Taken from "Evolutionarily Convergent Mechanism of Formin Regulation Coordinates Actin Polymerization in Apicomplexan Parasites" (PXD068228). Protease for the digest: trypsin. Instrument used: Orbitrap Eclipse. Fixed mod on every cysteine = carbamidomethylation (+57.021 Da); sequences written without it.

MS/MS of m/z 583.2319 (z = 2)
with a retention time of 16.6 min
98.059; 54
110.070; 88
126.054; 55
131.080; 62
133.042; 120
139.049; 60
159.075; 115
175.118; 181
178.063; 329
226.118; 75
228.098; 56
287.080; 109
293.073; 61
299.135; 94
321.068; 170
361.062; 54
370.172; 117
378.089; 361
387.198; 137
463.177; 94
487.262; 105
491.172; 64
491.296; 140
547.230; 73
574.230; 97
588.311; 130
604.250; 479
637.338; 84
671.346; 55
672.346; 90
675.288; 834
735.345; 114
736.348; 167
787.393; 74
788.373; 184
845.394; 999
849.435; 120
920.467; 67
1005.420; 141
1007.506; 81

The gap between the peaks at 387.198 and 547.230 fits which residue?
The spacing comes out at 160.032. That corresponds to cysteine (C) with carbamidomethylation, residue mass 160.031.

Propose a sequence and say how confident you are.
1) CCGLAGCPDR: confident

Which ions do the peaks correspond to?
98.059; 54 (n/a)
110.070; 88 (n/a)
126.054; 55 (n/a)
131.080; 62 (n/a)
133.042; 120 (a1)
139.049; 60 (n/a)
159.075; 115 (n/a)
175.118; 181 (y1)
178.063; 329 (n/a)
226.118; 75 (n/a)
228.098; 56 (n/a)
287.080; 109 (n/a)
293.073; 61 (a2)
299.135; 94 (n/a)
321.068; 170 (b2)
361.062; 54 (n/a)
370.172; 117 (y3-NH3)
378.089; 361 (b3)
387.198; 137 (y3)
463.177; 94 (a4)
487.262; 105 (n/a)
491.172; 64 (b4)
491.296; 140 (n/a)
547.230; 73 (y4)
574.230; 97 (prec-H2O++)
588.311; 130 (n/a)
604.250; 479 (y5)
637.338; 84 (n/a)
671.346; 55 (n/a)
672.346; 90 (n/a)
675.288; 834 (y6)
735.345; 114 (n/a)
736.348; 167 (n/a)
787.393; 74 (n/a)
788.373; 184 (y7)
845.394; 999 (y8)
849.435; 120 (n/a)
920.467; 67 (n/a)
1005.420; 141 (y9)
1007.506; 81 (n/a)